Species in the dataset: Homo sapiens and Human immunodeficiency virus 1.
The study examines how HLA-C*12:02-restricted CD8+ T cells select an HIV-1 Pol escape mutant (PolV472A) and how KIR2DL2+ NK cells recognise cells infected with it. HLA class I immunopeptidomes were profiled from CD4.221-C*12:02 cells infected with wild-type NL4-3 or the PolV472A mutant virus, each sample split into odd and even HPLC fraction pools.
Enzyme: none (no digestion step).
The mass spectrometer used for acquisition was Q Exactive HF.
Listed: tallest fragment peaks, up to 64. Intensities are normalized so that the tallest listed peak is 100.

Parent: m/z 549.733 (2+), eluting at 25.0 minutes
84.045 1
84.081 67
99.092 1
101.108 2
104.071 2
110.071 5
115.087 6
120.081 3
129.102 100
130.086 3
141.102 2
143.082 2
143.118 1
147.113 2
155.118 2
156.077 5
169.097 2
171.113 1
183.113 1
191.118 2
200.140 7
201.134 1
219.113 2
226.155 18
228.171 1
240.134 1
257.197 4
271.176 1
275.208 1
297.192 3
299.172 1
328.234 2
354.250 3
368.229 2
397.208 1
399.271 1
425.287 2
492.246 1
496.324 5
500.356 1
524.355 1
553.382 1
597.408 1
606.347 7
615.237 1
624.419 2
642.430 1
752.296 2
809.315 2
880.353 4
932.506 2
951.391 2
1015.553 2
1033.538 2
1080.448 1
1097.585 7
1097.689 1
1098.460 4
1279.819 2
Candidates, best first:
- FAAGHDAEGSH (confidence 0.90)
PTMs: none
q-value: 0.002
Observed mass: 1097.451 Da
Stretches of unproven order: D6-S10
Peak assignments: 84.045 = imm E-H2O, 110.071 = imm H, 120.081 = imm F, 156.077 = y1, 191.118 = a2, 219.113 = b2, 615.237 = y6, 752.296 = y7, 809.315 = y8, 880.353 = y9, 951.391 = y10, 1098.460 = parent